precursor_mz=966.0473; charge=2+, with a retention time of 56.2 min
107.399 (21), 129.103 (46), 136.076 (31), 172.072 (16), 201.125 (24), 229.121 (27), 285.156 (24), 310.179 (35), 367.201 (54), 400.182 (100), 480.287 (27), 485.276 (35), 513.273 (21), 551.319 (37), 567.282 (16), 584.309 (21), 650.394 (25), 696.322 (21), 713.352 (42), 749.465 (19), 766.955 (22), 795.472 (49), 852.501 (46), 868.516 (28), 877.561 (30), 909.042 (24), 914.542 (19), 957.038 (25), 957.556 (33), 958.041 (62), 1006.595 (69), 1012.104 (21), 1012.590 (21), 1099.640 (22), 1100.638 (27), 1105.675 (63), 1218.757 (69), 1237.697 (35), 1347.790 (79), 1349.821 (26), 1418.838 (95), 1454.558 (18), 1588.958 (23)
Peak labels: [(310.179, "y2 +YK"), (367.201, "y3 +G"), (480.287, "y4 +L"), (551.319, "y5 +A"), (650.394, "y6 +V"), (749.465, "y7 +V"), (877.561, "y8 +K"), (1006.595, "y9 +E"), (1105.675, "y10 +V"), (1218.757, "y11 +L"), (1347.790, "y12 +E"), (1418.838, "y13 +A"), (1588.958, "y15 +GL"), (229.121, "b2 +DL"), (400.182, "b4 +NG"), (513.273, "b5 +L"), (584.309, "b6 +A"), (713.352, "b7 +E"), (129.103, "y1-H2O"), (567.282, "b6-NH3"), (696.322, "b7-NH3"), (201.125, "a2"), (485.276, "a5"), (957.038, "precursor-H2O 2+"), (957.556, "precursor-NH3 2+"), (172.072, "internal NG"), (285.156, "internal LNG"), (136.076, "immonium Y")]
Call: DLNGLAELVEKVVALGYK, almost certain, 99%
Molecular formula: C88H147N21O27 | Precursor mass error: +1.3 ppm | Explained intensity: 72% | Backbone bonds with an ion: 15 of 17 | Protein match: CO-methylating acetyl-CoA synthase corrinoid iron-sulfur protein large subunit (SAMN02745219_00979, A0A1M6DNA6) | Protein positions: 210-227 | Precursor neutral mass: 1930.080 Da | Specificity: one end was not made by the enzyme

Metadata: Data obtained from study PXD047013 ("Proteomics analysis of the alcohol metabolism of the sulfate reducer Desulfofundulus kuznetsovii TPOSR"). This one is from Desulfofundulus sp. TPOSR. The sample: strain: TPOSR (DSM 110707); genome: GCF_011393055.1; material: cells; treatment: lactate (20 mM) as electron donor; time: mid-exponential phase. Proteolytic enzyme: trypsin. Acquired on Orbitrap Exploris 480 with HCD.